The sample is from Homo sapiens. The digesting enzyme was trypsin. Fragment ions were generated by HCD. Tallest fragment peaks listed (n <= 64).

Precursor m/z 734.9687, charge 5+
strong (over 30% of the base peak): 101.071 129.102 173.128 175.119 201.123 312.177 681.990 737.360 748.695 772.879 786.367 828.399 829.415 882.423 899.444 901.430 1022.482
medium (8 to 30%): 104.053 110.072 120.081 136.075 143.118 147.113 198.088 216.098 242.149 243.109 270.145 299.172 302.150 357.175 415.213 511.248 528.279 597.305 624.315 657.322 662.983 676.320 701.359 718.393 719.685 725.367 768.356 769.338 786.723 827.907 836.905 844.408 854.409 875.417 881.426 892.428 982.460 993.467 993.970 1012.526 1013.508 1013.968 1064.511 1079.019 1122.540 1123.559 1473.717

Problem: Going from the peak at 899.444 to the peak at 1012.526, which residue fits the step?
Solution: Peak-to-peak difference 113.082; matches leucine or isoleucine (L/I), residue mass 113.084.

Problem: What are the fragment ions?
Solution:
101.071 → imm Q
110.072 → imm H
173.128 → a2
175.119 → y1
198.088 → int(QS-H2O)
201.123 → b2
216.098 → int(QS)
242.149 → int(LQ)
243.109 → int(GGQ)
312.177 → y2
511.248 → b5-NH3
528.279 → b5
597.305 → y5
624.315 → y10²⁺
657.322 → b6
662.983 → y17³⁺
681.990 → y18³⁺
719.685 → y19³⁺
725.367 → y6
737.360 → y12²⁺
748.695 → y20³⁺
768.356 → b7-H2O
769.338 → b7-NH3
772.879 → y13²⁺
786.367 → b7
827.907 → y14-H2O²⁺
828.399 → y14-NH3²⁺
836.905 → y14²⁺
844.408 → y23³⁺
854.409 → y7
881.426 → b8-H2O
882.423 → b8-NH3
892.428 → y15-H2O²⁺
899.444 → b8
901.430 → y15²⁺
982.460 → y8
993.970 → y17²⁺
1012.526 → b9
1013.968 → y18-NH3²⁺
1022.482 → y18²⁺
1079.019 → y19²⁺
1122.540 → y20²⁺
1123.559 → b10-NH3
1473.717 → y12

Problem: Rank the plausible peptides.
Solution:
1. LSNNVEELLQSSLSLGGQEQAPEHKQEQGVEHR, 99%